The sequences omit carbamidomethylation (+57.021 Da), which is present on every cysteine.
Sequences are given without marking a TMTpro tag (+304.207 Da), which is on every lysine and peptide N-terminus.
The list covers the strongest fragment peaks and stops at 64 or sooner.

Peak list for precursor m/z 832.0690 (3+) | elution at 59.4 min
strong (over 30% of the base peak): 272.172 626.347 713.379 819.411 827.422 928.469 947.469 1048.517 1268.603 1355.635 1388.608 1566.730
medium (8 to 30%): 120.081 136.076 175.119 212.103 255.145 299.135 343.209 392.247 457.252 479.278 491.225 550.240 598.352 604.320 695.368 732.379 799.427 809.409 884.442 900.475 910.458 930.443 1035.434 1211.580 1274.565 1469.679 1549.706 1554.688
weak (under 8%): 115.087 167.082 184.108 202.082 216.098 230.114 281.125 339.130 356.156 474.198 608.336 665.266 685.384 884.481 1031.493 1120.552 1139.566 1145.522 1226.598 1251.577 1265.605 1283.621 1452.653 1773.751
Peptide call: SSFSNTPNSGYTQSQFNAPR
Conf.: very high, 99%
Mass error: +0.3 ppm
Cleavages seen: 19 of 19
From protein: Caprin-1 (Caprin1, Q5M9G3)
Position in protein: 639-658
Protein's organism: Rattus norvegicus
Observed mass: 2493.185 Da
Peak labels: {"imm. F": 120.081, "imm. Y": 136.076, "y1": 175.119, "internal-PN-CO": 184.108, "internal-SN": 202.082, "internal-PN": 212.103, "internal-NT": 216.098, "internal-TQ": 230.114, "y2-NH3": 255.145, "y2": 272.172, "internal-PNS-H2O": 281.125, "internal-PNS": 299.135, "y3": 343.209, "internal-PNSG": 356.156, "b1": 392.247, "y4": 457.252, "b2": 479.278, "internal-QSQF": 491.225, "a3": 598.352, "y5": 604.320, "b3-H2O": 608.336, "b3": 626.347, "a4": 685.384, "b4-H2O": 695.368, "b4": 713.379, "y6": 732.379, "a5": 799.427, "b5-H2O": 809.409, "y7": 819.411, "b5": 827.422, "a6": 900.475, "b6-H2O": 910.458, "b6": 928.469, "y8-NH3": 930.443, "y8": 947.469, "y9-NH3": 1031.493, "y9": 1048.517, "b8": 1139.566, "y10": 1211.580, "b9": 1226.598, "y11-NH3": 1251.577, "b10-H2O": 1265.605, "y11": 1268.603, "b10": 1283.621, "y12": 1355.635, "y13-NH3": 1452.653, "y13": 1469.679, "y14-NH3": 1549.706, "y14": 1566.730}

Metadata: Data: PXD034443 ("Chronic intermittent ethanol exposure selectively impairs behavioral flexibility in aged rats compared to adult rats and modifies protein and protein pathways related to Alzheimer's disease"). This sample is of Rattus norvegicus origin. Sample details: material: hippocampus; time: young adult (8 weeks old at start); tmt mix: ethanol gavage and water gavage rats; fraction: 1. For digestion, trypsin was used. The spectra were recorded on Q Exactive HF.